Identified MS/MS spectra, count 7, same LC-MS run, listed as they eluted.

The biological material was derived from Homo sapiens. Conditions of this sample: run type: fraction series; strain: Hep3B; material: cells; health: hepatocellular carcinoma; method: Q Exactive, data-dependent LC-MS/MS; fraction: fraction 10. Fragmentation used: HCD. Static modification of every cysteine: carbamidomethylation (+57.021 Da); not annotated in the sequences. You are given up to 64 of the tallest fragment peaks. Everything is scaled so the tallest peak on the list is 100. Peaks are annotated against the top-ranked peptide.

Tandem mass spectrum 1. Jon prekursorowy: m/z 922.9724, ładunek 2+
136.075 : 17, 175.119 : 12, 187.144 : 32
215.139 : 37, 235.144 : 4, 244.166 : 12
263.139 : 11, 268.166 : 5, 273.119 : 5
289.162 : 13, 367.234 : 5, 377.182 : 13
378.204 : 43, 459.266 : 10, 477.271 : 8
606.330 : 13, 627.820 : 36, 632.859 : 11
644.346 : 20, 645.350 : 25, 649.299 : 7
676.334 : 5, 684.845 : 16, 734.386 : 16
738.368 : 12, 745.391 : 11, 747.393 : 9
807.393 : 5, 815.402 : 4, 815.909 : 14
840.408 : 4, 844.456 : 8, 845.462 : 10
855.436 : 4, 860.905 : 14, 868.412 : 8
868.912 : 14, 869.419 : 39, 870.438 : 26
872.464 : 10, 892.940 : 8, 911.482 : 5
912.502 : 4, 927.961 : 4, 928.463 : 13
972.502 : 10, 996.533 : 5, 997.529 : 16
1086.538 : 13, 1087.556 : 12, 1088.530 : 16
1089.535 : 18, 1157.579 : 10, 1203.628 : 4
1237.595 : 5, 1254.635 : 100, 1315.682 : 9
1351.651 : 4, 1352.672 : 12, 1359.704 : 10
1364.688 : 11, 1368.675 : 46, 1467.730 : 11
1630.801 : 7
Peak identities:
y1 175.12
y3 289.16
y5 459.27
y6 606.33
y7 734.39
y9 972.50
y10 1086.54
y11 1157.58
y12 1254.64
y12++ 627.82
y13 1368.68
y13++ 684.85
y14 1467.73
y15 1630.80
y15++ 815.91
y16++ 872.46
b2 215.14
b3 378.20
b4 477.27
b15++ 807.39
y12-NH3 1237.60
y13-NH3 1351.65
y13-NH3++ 676.33
b8-H2O 855.44
a2 187.14
int(YV-CO) 235.14
int(YV) 263.14
int(YVN) 377.18
imm. Y 136.08
Best match: TIYVNPANTHQFAVGGR
Match probability: 99%
Intensity explained: 57%
Taxon: Homo sapiens
Stretches of unproven order: T9-H10, A13-V14

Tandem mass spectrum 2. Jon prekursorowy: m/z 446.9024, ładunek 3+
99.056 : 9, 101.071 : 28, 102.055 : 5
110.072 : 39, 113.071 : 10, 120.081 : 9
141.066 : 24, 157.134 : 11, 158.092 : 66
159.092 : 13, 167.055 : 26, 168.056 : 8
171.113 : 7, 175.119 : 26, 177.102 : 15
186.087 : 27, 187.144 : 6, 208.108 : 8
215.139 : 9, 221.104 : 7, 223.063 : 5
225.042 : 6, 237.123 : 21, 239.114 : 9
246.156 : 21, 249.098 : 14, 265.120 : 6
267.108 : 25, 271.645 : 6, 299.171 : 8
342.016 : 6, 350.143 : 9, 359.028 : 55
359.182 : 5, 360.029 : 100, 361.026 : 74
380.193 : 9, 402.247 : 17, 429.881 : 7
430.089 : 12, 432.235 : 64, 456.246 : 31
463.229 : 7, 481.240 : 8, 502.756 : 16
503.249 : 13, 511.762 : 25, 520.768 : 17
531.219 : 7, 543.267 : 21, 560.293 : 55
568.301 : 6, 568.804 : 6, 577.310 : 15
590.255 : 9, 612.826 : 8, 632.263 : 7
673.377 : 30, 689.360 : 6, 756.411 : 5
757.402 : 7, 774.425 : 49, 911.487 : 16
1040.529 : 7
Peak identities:
y1 175.12
y2 246.16
y3 432.24
y4 560.29
y5 673.38
y6 774.43
y7 911.49
y7++ 456.25
y8 1040.53
y8++ 520.77
y9++ 577.31
y10++ 612.83
b2 186.09
b3 299.17
y3-NH3++ 208.11
y4-NH3 543.27
y6-H2O 756.41
y6-NH3 757.40
y8-H2O++ 511.76
y9-H2O++ 568.30
a2 158.09
int(TI-CO) 187.14
int(TI) 215.14
int(HT-H2O) 221.10
int(HT) 239.11
int(EH-H2O) 249.10
int(EH) 267.11
int(IEH) 380.19
int(IEHT) 481.24
imm. Q 101.07
imm. E 102.06
imm. H 110.07
imm. W 159.09
y9-H2O++ iso1 568.80
Best match: [+43.0058]-AAIEHTIQWAR
Match probability: 99%
Intensity explained: 57%
Taxon: Homo sapiens
Stretches of unproven order: none

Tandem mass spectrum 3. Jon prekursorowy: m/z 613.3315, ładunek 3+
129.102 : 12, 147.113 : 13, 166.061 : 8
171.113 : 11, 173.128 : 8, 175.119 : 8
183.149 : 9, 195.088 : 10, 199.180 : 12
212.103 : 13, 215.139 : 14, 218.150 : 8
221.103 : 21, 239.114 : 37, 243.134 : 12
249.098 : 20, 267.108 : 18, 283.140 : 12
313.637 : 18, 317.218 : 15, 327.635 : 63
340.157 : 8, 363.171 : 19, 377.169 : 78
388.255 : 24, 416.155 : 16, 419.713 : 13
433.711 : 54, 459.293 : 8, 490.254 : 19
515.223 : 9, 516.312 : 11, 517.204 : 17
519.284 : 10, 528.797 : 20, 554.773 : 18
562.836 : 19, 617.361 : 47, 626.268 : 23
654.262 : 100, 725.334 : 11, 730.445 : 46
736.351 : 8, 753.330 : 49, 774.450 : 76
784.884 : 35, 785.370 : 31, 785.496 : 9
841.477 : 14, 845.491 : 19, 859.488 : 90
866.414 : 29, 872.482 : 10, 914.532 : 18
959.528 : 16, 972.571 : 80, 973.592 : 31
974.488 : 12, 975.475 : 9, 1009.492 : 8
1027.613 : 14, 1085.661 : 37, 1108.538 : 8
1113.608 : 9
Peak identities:
y1 147.11
y3 317.22
y4 388.26
y5 516.31
y6 617.36
y7 730.45
y8 859.49
y9 972.57
y10 1085.66
b2 239.11
b4 517.20
b5 654.26
b5++ 327.64
b6 753.33
b6++ 377.17
b7 866.41
b7++ 433.71
b8++ 490.25
b9 1108.54
b9++ 554.77
y1-H2O 129.10
y8-H2O 841.48
b2-H2O 221.10
a5 626.27
a6 725.33
int(GL) 171.11
int(LT) 215.14
int(IE) 243.13
int(HYD) 416.16
int(YDHV) 515.22
Best match: THYDHVLIELTQAGLK
Match probability: 99%
Intensity explained: 64%
Taxon: Homo sapiens
Stretches of unproven order: T1-H2, Y3-D4, G14-L15

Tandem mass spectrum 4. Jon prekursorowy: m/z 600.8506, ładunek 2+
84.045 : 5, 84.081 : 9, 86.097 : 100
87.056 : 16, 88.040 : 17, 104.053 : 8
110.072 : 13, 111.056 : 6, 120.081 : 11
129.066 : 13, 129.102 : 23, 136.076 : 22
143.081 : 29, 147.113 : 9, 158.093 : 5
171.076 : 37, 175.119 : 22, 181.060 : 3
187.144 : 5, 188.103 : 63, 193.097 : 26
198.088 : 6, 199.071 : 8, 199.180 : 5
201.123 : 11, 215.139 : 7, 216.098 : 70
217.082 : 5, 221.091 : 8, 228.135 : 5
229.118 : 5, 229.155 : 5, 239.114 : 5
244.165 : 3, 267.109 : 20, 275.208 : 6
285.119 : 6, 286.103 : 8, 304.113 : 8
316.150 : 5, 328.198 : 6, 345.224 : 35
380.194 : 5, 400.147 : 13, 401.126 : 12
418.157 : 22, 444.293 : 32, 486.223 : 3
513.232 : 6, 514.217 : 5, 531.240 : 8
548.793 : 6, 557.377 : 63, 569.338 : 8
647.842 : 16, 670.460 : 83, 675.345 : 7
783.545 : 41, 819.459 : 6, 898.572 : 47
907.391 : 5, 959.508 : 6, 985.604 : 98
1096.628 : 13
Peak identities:
y1 175.12
y3 345.22
y4 444.29
y5 557.38
y6 670.46
y7 783.55
y8 898.57
y9 985.60
b2 216.10
b4 418.16
b5 531.24
y1-NH3 158.09
y3-NH3 328.20
b2-H2O 198.09
b2-NH3 199.07
b3-H2O 285.12
b3-NH3 286.10
b4-H2O 400.15
b4-NH3 401.13
b5-H2O 513.23
b5-NH3 514.22
a1 87.06
a2 188.10
int(DI-CO) 201.12
int(DI) 229.12
int(TSD) 304.11
int(SDI) 316.15
imm. L/I 86.10
imm. D 88.04
Best match: NTSDIILVGLR
Match probability: 99%
Intensity explained: 69%
Stretches of unproven order: N1-T2, G9-L10

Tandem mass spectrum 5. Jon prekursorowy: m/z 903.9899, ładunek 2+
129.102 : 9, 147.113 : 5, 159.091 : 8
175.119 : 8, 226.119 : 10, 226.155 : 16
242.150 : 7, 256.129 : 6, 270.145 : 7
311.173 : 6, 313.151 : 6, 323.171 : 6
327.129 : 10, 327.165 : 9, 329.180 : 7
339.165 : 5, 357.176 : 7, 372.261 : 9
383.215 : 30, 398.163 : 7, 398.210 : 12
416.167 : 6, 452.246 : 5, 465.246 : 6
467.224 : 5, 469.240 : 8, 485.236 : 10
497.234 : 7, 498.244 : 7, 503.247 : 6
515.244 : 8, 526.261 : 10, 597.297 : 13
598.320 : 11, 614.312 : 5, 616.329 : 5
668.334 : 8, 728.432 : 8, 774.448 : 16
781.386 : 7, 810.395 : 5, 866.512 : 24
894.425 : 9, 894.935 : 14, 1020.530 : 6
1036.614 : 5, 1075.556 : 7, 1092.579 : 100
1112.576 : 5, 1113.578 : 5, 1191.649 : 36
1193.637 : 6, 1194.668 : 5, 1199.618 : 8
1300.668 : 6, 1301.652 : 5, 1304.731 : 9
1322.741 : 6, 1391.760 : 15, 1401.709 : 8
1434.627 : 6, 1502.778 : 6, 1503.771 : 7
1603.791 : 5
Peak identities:
y1 175.12
y3 383.22
y4 498.24
y10 1092.58
y11 1191.65
y12 1304.73
y13 1391.76
b5 503.25
b6 616.33
y10-NH3 1075.56
y14-NH3 1502.78
b3-H2O 270.15
b4-H2O 398.21
b5-H2O 485.24
b6-H2O 598.32
int(IQ) 242.15
int(SIQ-H2O) 311.17
int(SIQ) 329.18
y14-NH3 iso1 1503.77
Best match: SSIQSIVPALEIAN[+0.9840]AHR
Match probability: 90%
Intensity explained: 46%
Taxon: Homo sapiens
Stretches of unproven order: S1-Q4, P8-A13, A15-H16

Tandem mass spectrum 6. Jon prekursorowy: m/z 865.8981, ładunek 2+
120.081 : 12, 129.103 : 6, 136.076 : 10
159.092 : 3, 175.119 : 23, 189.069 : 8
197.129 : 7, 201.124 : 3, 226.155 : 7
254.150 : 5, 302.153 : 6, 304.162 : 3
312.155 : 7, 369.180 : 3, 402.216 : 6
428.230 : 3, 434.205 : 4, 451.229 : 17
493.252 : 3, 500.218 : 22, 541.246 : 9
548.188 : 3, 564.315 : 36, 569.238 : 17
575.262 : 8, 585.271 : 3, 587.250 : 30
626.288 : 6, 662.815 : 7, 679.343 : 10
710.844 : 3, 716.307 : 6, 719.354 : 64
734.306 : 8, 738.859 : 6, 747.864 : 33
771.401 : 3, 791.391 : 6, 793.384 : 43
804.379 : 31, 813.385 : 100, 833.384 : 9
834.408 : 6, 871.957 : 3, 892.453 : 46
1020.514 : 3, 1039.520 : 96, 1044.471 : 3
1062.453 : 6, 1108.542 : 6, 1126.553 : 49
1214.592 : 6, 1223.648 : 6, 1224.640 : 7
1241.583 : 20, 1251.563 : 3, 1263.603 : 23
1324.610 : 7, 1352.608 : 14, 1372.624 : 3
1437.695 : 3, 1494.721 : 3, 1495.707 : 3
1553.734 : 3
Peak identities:
y1 175.12
y2 304.16
y3 451.23
y4 564.32
y5 679.34
y6 793.38
y7 892.45
y8 1039.52
y9 1126.55
y3-NH3 434.21
y9-H2O 1108.54
b5-CH4SO 541.25
imm. F 120.08
Best match: [+42.0106]-MGIM[+15.9949]NSFVNDIFER
Match probability: 90%
Runners-up: [+42.0106]-M[+15.9949]GIMNSFVNDIFER (5%)
Intensity explained: 38%
Stretches of unproven order: M1-N5

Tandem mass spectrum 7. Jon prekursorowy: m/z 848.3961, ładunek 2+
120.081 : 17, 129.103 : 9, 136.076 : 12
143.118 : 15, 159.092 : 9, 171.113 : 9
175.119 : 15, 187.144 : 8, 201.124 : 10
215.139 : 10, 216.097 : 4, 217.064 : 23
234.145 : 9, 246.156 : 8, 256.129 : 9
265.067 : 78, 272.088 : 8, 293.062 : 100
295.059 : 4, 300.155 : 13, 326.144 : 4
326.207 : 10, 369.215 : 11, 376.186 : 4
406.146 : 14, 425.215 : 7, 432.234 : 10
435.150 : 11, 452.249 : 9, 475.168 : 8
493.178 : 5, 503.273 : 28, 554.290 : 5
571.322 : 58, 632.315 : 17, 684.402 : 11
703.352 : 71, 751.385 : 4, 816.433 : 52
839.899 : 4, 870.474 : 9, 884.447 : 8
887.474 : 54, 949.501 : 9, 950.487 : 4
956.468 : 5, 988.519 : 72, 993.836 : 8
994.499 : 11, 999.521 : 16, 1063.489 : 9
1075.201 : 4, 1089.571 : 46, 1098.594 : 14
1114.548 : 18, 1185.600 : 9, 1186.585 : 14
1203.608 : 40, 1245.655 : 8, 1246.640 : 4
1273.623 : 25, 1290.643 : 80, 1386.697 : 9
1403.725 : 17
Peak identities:
y1 175.12
y2 246.16
y3 432.23
y4 503.27
y5 632.32
y6 703.35
y7 816.43
y8 887.47
y9 988.52
y10 1089.57
y11 1203.61
y12 1290.64
y13 1403.73
b10 1063.49
y11-H2O 1185.60
y11-NH3 1186.59
y12-NH3 1273.62
y13-NH3 1386.70
int(LS) 201.12
int(NT) 216.10
imm. W 159.09
Best match: CMLSNTTAIAEAWAR at M+1
Match probability: 90%
Intensity explained: 50%
Stretches of unproven order: C1-M2